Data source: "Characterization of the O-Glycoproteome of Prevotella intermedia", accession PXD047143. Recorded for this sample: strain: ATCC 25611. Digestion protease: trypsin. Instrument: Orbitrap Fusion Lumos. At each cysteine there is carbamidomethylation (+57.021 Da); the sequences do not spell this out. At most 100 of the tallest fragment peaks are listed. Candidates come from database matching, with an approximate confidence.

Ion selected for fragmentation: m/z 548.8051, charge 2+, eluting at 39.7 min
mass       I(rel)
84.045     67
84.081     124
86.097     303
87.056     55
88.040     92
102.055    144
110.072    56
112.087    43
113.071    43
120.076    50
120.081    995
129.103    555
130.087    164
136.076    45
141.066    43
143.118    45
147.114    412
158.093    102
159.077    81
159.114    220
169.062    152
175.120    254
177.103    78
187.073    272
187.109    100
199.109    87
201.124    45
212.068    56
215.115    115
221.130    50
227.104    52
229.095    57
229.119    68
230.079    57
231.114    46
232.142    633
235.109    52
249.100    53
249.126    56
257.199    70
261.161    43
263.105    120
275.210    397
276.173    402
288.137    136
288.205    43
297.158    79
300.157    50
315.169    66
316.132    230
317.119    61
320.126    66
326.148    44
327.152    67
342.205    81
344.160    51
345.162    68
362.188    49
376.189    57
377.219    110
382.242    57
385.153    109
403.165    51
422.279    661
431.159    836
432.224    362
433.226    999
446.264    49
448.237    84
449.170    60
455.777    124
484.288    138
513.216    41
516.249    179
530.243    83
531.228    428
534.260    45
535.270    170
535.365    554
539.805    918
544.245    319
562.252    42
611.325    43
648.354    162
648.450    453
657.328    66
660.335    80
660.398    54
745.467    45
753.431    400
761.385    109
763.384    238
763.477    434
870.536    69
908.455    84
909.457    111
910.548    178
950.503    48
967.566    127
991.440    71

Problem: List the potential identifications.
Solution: EGFDLIFKK
Probability: 99%

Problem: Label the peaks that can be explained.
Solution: F immonium (120.081) | precursor-H2O 2+ (539.805) | b4-H2O (431.159) | y3 (422.279) | y1-H2O (129.103) | y4 (535.365) | y5 (648.450) | y6 (763.477) | y1 (147.114) | int(FK) (276.173) | y2 (275.210) | b5-H2O (544.245) | L/I immonium (86.097) | b2 (187.073) | b3-H2O (316.132) | y7 (910.548) | y1-NH3 (130.087) | b2-H2O (169.062) | a1 (102.055) | y8 2+ (484.288) | y8 (967.566) | y7 2+ (455.777) | K-NH3 immonium (84.081) | int(FD) (263.105) | D immonium (88.040) | int(DLI) (342.205) | a2 (159.077) | y2-H2O (257.199) | int(DL) (229.119) | E-H2O immonium (84.045) | b6-H2O (657.328) | int(GFD) (320.126) | b4 (449.170) | int(FDL) (376.189) | y6 2+ (382.242) | int(FD-CO) (235.109) | b8 (950.503) | y6-H2O (745.467) | int(DL-CO) (201.124) | a5 (534.260) | int(IF) (261.161) | b5 (562.252)

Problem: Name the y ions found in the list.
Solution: y1, y2, y3, y4, y5, y6, y7 and y8.

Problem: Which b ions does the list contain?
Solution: b2, b4, b5 and b8.

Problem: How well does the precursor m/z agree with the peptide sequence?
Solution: The mass error is -0.7 ppm, as the calculated m/z is 548.8055.